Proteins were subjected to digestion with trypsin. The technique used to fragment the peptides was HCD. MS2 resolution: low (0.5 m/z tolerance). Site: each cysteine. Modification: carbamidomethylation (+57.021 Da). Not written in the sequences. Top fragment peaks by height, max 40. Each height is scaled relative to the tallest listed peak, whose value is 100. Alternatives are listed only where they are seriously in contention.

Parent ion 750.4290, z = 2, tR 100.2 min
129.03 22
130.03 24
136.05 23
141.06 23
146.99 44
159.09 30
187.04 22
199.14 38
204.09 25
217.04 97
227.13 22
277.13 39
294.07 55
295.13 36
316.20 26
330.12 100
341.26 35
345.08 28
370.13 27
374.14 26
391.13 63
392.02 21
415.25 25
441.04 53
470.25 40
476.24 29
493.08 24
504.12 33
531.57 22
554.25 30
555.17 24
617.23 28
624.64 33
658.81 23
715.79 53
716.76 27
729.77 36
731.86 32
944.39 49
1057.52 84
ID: TDLILLNYIFFK
Confidence: confident
Mods: none
Calculated monoisotopic mass: 1498.8436 Da
Error: -0.1 ppm
Cleavages seen: 8 of 11
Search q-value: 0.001
Neutral mass: 1498.843 Da
Termini: one end was not made by the enzyme
Stretches of unproven order: T1-D2, L6-Y8
Peaks accounted for: y1 = 146.99, y2 = 294.07, y3 = 441.04, y4 = 554.25, y7 = 944.39, y8 = 1057.52, b2 = 217.04, b3 = 330.12, y1-H2O = 129.03, y1-NH3 = 130.03, a4 = 415.25, imm. Y = 136.05